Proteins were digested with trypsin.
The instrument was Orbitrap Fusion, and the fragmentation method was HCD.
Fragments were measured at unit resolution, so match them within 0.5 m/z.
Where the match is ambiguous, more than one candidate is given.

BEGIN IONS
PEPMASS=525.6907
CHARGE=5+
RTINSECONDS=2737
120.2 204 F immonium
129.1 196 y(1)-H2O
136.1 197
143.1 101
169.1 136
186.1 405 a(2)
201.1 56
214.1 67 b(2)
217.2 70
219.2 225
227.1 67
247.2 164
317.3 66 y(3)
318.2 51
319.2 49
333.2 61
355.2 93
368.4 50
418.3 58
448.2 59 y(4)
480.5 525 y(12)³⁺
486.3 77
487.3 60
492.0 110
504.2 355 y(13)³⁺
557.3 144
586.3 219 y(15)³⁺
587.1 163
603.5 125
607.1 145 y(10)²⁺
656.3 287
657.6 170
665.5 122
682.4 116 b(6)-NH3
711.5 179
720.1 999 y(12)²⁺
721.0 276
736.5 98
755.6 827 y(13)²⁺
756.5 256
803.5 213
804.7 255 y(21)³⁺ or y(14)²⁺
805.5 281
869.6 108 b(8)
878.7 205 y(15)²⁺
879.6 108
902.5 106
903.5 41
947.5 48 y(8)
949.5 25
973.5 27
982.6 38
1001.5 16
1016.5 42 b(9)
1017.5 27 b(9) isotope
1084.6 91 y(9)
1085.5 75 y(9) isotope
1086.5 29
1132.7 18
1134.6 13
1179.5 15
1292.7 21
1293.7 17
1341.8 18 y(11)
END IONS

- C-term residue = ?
  K, lysine.

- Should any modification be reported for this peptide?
  No.

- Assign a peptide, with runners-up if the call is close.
  * NVSRLEAVFVAPEKHEKELMGLK (99%)

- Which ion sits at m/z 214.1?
  That peak, m/z 214.1, is b(2): the first 2 residues (NV), charge 1+.

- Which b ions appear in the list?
  b2, b8 and b9.

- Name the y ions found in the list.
  y3, y4, y8, y9, y10, y11, y12, y13 and y15.

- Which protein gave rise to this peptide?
  Uveal autoantigen with coiled-coil domains and ankyrin repeats (Uaca, Q8CGB3), residues 797 to 819.